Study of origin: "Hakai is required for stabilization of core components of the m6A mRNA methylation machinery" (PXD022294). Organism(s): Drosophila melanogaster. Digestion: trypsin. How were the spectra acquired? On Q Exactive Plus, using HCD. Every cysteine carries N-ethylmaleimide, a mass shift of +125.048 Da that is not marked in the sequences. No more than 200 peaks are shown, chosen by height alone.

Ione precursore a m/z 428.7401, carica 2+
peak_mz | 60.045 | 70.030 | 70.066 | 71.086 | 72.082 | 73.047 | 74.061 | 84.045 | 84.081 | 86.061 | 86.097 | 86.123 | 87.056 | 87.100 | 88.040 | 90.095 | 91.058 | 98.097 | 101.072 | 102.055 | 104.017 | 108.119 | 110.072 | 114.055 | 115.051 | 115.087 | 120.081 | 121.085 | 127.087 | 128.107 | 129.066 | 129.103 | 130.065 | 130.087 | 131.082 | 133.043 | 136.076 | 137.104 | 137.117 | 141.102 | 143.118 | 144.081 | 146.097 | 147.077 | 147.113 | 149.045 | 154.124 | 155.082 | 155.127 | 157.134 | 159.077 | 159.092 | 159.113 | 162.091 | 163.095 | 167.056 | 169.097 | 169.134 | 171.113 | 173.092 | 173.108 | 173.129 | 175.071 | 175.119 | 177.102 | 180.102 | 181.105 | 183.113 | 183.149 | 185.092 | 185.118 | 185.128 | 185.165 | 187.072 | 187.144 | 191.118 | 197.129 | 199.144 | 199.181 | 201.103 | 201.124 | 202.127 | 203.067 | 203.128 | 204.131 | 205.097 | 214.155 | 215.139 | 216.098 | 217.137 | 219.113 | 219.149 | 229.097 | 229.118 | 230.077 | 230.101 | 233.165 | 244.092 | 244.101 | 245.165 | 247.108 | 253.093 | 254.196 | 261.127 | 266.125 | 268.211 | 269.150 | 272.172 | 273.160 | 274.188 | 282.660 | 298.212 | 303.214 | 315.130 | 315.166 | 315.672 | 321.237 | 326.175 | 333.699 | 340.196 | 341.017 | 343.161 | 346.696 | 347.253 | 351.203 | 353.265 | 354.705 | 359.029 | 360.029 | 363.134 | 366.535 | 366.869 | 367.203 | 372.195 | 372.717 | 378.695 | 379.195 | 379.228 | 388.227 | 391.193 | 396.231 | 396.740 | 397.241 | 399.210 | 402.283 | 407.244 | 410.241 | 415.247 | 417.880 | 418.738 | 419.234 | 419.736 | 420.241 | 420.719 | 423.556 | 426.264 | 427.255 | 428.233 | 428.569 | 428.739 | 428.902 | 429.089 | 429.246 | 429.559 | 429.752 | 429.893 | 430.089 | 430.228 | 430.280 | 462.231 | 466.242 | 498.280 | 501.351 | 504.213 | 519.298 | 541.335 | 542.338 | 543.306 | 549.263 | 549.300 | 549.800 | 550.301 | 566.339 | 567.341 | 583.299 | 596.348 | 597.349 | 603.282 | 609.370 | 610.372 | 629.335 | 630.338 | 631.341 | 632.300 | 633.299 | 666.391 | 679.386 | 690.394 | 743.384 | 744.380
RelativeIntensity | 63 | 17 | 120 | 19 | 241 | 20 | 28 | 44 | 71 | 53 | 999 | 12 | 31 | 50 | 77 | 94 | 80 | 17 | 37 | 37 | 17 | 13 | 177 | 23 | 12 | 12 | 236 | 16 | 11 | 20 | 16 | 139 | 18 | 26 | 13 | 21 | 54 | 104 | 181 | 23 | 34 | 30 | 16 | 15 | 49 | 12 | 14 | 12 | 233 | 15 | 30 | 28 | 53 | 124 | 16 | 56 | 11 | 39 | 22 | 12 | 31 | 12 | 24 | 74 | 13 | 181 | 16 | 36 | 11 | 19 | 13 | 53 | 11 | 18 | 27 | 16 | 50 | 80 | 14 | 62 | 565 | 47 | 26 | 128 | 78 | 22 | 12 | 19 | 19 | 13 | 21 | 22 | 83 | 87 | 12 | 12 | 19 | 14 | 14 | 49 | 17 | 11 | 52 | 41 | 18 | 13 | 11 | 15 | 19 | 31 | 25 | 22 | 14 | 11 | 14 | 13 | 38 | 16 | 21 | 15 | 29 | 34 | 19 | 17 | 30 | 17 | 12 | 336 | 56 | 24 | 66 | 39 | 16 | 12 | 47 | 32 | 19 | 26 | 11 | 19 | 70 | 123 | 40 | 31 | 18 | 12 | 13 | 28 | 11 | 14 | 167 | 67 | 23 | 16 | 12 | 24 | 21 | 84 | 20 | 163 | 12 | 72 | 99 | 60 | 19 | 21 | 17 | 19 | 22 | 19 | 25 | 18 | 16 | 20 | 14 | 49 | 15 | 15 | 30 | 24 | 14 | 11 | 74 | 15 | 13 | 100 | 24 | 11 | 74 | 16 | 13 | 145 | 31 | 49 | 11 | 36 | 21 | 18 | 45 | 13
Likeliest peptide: LM[Oxidation]NEVVK[Label:13C(6)15N(2)] [60%] or other [40%]
Precursor neutral mass: 855.466 Da
Peak labels: immonium V 72.082; immonium E-H2O 84.045; immonium L/I 86.097; immonium N 87.056; immonium L/I isotope 87.100; immonium E 102.055; y1-H2O 137.117; y1 155.127; b2-CH4SO 197.129; y2 254.196; b2 261.127; y6-CH4SO²⁺ 340.196; int(NEV) 343.161; y3 353.265; y6²⁺ 372.195; p-CH4SO²⁺ 396.740; p-CH4SO²⁺ isotope 397.241; p²⁺ 428.739; b4 504.213; y5 596.348; y5 isotope 597.349; b5 603.282; y6-CH4SO 679.386; y6 743.384